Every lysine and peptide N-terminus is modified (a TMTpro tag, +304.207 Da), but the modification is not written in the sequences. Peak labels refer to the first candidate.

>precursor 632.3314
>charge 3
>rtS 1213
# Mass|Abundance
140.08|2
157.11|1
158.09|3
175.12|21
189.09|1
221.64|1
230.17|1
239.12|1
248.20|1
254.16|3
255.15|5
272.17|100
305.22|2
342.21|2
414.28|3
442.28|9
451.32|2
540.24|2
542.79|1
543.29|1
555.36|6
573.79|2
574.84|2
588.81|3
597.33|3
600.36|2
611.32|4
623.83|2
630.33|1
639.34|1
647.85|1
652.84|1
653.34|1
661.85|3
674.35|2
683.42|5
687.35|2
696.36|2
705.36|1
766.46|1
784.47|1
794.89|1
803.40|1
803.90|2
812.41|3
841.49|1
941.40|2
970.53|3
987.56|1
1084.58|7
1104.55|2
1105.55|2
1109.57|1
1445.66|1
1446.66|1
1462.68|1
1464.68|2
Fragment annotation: 157.11 is y1-H2O, 158.09 is y1-NH3, 175.12 is y1, 189.09 is int TS, 221.64 is b1++, 239.12 is int HT, 254.16 is y2-H2O, 255.15 is y2-NH3, 272.17 is y2, 305.22 is tag ion, 342.21 is b3++, 414.28 is a1, 442.28 is b1, 542.79 is b7++, 543.29 is b7++ isotope, 555.36 is b2, 611.32 is b8++, 652.84 is b9-H2O++, 653.34 is b9-H2O++ isotope, 661.85 is b9++, 674.35 is y6, 683.42 is b3, 696.36 is b10-H2O++, 705.36 is b10++, 766.46 is b4-H2O, 784.47 is b4, 803.40 is b12-H2O++, 803.90 is b12-NH3++, 812.41 is b12++, 841.49 is b5, 970.53 is b6, 1084.58 is b7
Sequences that fit:
* HLQTGENHTSVDPR | 99%
PTMs: only the fixed ones; Elemental formula: C73[13C]7H128N24[15N]2O27; Calculated mass: 1893.9618 Da; Share of listed intensity explained: 83%; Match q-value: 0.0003; Protein match: Pre-mRNA-processing factor 6 (Prpf6, Q91YR7); Position in protein: 190-203; Order taken from the database: V11-D12

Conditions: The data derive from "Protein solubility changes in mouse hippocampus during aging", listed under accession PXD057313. organism=Mus musculus. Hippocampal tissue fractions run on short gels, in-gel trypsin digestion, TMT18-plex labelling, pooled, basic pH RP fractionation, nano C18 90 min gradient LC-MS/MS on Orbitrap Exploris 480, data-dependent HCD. The sample: run type: fraction series; material: hippocampus; fraction: 27. The enzyme used for digestion was trypsin. The measurements used Orbitrap Exploris 480 as the mass spectrometer and HCD for fragmentation.